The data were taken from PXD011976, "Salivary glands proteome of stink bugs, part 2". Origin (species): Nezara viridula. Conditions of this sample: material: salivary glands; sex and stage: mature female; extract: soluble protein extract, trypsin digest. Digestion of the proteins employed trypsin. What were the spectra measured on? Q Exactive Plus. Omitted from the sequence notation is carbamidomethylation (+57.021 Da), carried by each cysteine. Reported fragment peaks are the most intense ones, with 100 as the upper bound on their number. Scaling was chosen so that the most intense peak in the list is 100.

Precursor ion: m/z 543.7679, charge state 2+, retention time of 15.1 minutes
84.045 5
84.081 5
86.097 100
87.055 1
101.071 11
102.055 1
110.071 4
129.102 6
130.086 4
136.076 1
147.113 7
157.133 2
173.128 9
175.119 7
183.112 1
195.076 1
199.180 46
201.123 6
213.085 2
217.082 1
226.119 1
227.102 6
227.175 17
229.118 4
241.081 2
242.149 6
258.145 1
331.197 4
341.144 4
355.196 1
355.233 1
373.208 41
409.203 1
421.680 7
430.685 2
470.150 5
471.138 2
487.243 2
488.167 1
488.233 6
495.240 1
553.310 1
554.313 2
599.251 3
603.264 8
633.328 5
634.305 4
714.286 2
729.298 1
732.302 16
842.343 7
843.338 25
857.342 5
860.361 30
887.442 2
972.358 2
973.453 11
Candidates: {"ILQEDDPEK": "99%"}
Modified residues: none | Chemical formula: C46H75N11O19 | Mass error: -2.6 ppm | Organism: Nezara viridula | Residues the ladder does not order: P7-E8
Explained peaks: 147.113 y1 | 373.208 y3 | 488.233 y4 | 603.264 y5 | 732.302 y6 | 860.361 y7 | 430.685 y7^2 | 973.453 y8 | 227.175 b2 | 355.233 b3 | 129.102 y1-18 | 130.086 y1-17 | 258.145 y2-18 | 355.196 y3-18 | 714.286 y6-18 | 842.343 y7-18 | 843.338 y7-17 | 421.680 y7-18^2 | 199.180 a2 | 213.085 DP internal | 227.102 PE internal | 242.149 LQ internal | 84.045 E-18 immonium | 84.081 K-17 immonium | 86.097 L/I immonium | 101.071 Q immonium | 102.055 E immonium